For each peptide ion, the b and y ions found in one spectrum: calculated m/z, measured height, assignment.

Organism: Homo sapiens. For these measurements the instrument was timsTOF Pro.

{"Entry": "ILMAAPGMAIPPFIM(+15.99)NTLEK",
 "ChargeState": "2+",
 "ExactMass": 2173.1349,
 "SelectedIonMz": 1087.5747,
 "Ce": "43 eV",
 "mz_values": [1205.623,969.526,856.442,500.290,490.287,227.175],
 "intensity_values": [34,42,41,60,30,100],
 "annotation": ["y10","b10","b9","b5","y4","b2"]}

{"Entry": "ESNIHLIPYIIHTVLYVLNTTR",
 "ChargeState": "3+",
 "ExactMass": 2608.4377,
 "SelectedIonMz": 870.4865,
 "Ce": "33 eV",
 "mz_values": [1316.732,1083.625,1078.625,1067.552,1003.559,902.012,872.493,866.473,815.951,807.436,766.417,715.893,703.410,694.352,658.870,647.364,604.341,581.268,491.257,331.125],
 "intensity_values": [4,43,21,38,42,60,69,22,48,43,60,5,31,21,100,16,43,4,42,51],
 "annotation": ["y11","y18²⁺","y9","b9","b17²⁺","y15²⁺","b15²⁺","y7","b14²⁺","b7","b13²⁺","b12²⁺","y6","b6","y11²⁺","b11²⁺","y5","b5","y4","b3"]}

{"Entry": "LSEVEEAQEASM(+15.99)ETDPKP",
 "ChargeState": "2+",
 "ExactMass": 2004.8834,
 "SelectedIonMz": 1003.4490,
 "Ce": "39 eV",
 "mz_values": [1550.653,1320.562,1248.541,1120.483,1086.495,1015.458,991.440,886.415,833.371,758.357,687.320,686.336,456.245,429.234,341.218,330.166,244.166],
 "intensity_values": [19,41,5,33,48,28,25,71,44,48,100,27,45,32,71,85,34],
 "annotation": ["b14","b12","y11","y10","b10","b9","y9","b8","y7","b7","b6","y6","y4","b4","y3","b3","y2"]}

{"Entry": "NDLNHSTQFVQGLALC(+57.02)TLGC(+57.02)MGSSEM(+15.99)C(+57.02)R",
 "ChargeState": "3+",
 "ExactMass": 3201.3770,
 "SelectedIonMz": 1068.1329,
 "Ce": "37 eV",
 "mz_values": [1361.107,1190.406,1057.470,973.354,950.455,842.313,785.292,763.373,698.260,671.313,482.185],
 "intensity_values": [5,47,5,33,50,65,20,100,31,60,34],
 "annotation": ["b25²⁺","y10","b9","y8","b17²⁺","y7","y6","b14²⁺","y5","b12²⁺","y3"]}